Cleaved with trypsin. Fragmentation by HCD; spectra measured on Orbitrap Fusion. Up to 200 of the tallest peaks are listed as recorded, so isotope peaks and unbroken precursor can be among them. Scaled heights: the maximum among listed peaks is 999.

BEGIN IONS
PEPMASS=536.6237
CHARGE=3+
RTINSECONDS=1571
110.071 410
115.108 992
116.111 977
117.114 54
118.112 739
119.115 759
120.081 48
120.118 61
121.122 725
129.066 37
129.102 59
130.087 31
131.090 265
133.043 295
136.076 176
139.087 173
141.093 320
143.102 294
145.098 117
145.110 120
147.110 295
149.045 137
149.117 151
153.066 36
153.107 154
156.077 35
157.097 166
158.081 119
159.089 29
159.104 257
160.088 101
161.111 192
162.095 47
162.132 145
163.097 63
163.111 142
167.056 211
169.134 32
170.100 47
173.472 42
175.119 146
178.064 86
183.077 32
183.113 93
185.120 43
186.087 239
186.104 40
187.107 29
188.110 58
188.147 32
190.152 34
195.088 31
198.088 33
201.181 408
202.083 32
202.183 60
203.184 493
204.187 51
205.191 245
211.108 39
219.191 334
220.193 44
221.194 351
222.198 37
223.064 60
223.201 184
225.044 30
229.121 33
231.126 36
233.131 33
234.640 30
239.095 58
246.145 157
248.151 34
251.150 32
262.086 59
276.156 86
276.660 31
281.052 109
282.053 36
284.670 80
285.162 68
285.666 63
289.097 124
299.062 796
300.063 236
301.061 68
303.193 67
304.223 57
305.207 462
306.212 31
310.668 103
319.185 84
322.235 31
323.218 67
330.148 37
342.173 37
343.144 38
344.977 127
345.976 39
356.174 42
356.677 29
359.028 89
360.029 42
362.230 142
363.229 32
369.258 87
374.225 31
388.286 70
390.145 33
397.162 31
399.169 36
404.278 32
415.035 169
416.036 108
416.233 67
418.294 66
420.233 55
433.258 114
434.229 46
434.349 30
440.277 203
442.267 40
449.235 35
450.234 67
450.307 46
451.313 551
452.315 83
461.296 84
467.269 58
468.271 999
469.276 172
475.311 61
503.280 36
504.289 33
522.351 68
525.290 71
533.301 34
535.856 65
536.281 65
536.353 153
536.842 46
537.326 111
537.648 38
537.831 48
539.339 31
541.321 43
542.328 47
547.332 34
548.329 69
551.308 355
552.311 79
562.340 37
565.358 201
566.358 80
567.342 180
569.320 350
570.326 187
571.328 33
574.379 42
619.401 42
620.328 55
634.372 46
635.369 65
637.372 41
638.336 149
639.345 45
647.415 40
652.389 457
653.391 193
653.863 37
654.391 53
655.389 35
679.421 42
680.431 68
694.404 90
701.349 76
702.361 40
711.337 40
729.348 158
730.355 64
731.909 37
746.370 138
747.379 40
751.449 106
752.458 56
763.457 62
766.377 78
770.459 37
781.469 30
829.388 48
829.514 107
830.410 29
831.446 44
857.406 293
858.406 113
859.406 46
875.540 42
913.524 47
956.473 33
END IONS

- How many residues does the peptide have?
  8 residues long.

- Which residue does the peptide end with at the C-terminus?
  Lysine [K].

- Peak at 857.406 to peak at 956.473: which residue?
  Difference 99.067, in line with valine (V) (residue mass 99.068).

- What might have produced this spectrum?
  (+304.21)-YTC(+57.02)QVSNK(+304.21)
Chance of being right: 0.99

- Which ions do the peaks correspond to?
  y1 = 451.31, y2 = 565.36, y3 = 652.39, y4 = 751.45, b1 = 468.27, b2 = 569.32, b3 = 729.35, b4 = 857.41, b5 = 956.47, y2-NH3 = 548.33, y3-H2O = 634.37, y3-NH3 = 635.37, b2-H2O = 551.31, b3-H2O = 711.34, a1 = 440.28, a2 = 541.32, a3 = 701.35, imm(C(cam)) = 133.04, imm(Y) = 136.08, tag reporter = 115.11, tag reporter = 116.11, tag reporter = 117.11, tag reporter = 118.11, tag reporter = 119.12, tag reporter = 120.12, tag reporter = 121.12, y1 M+1 = 452.32, b1 M+1 = 469.28, b2-H2O M+1 = 552.31, y2 M+1 = 566.36, b2 M+1 = 570.33, b2 M+2 = 571.33, y3 M+1 = 653.39, y3 M+2 = 654.39, y3 M+3 = 655.39, b3 M+1 = 730.36, y4 M+1 = 752.46, b4 M+1 = 858.41, b4 M+2 = 859.41